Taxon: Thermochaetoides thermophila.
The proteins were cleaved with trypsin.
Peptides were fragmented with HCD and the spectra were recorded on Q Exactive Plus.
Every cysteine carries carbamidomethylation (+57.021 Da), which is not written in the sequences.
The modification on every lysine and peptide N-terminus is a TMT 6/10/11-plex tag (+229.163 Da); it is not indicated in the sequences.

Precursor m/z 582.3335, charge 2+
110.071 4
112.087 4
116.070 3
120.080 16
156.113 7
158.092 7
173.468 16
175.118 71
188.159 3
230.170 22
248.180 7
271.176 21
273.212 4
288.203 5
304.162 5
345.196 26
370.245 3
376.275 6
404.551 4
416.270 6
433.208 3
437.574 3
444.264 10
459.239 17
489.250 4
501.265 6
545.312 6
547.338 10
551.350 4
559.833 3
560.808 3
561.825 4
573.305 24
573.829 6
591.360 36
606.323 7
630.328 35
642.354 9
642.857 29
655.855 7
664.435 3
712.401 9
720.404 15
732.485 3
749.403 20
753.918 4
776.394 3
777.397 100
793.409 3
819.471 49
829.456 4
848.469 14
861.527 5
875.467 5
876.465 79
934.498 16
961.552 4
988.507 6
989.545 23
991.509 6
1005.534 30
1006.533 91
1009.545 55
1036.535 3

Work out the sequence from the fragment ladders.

The 2+ precursor ion, m/z 582.3335, has neutral mass 1162.652 Da.

We read the y series from the C-terminus, starting from water plus a proton (19.018):
y1 175.118: +156.100 = R
y2 288.203: +113.085 = L/I
y ion 591.360: +303.157 = tentatively F + R, order unknown
y ion 720.404: +129.044 = E
y ion 819.471: +99.067 = V
From the last y ion to the intact peptide (MH+): 344.19 = D with the terminal +229.16

b ions: N-terminus first, starting mass one proton (1.007):
b1 345.196: +344.189 = D with the terminal +229.16
b2 444.264: +99.068 = V
b3 573.305: +129.041 = E
b4 630.328: +57.023 = G
b5 777.397: +147.069 = F
b6 876.465: +99.068 = V
b7 989.545: +113.080 = L/I
From the last b ion to the whole peptide (MH+, less water): 156.10 = R

Calculated mass 1162.655 Da; matched peptide DVEGFVIR. The masses do not tell L from I, so that choice is not read from the ladders.

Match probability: 0.99
Explained peaks: 112.087 [immonium R-NH3], 120.080 [immonium F], 158.092 [y1-NH3], 175.118 [y1], 230.170 [cleaved tag], 271.176 [y2-NH3], 288.203 [y2], 304.162 [int GFV], 345.196 [b1], 370.245 [y3-NH3], 416.270 [a2], 433.208 [int VEGF], 444.264 [b2], 545.312 [a3], 573.305 [b3], 591.360 [y5], 630.328 [b4], 720.404 [y6], 749.403 [a5], 777.397 [b5], 819.471 [y7], 848.469 [a6], 876.465 [b6], 961.552 [a7], 989.545 [b7]